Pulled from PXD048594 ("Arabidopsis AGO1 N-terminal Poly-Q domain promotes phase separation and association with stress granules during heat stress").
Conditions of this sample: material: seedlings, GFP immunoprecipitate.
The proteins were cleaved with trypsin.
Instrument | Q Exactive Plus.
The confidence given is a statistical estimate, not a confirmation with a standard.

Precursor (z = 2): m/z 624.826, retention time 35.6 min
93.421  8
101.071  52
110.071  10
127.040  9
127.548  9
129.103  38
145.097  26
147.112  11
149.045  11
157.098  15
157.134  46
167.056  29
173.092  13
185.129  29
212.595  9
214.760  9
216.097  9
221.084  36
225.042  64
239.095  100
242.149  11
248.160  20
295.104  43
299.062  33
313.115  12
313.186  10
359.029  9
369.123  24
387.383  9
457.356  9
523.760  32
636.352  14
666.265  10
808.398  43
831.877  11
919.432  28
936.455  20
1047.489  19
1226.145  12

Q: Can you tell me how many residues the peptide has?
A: It has 12 residues.

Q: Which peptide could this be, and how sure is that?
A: ALQQGDTSTVTK
Match confidence: almost certain, 99%

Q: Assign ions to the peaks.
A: 101.071 imm(Q), 157.134 a2, 808.398 y8, 129.103 y1-H2O, 523.760 y10-H2O^2, 185.129 b2, 919.432 y9-NH3, 248.160 y2, 936.455 y9, 1047.489 y10-NH3, 636.352 y6, 147.112 y1, 313.186 b3

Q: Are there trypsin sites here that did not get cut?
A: Zero.

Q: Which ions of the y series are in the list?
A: y1, y2, y6, y8 and y9.

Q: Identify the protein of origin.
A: Wound-induced protein 1 (At5g01740, A0A654FXF6), residues 28 to 39 (not unique: other genes encoding it, 2).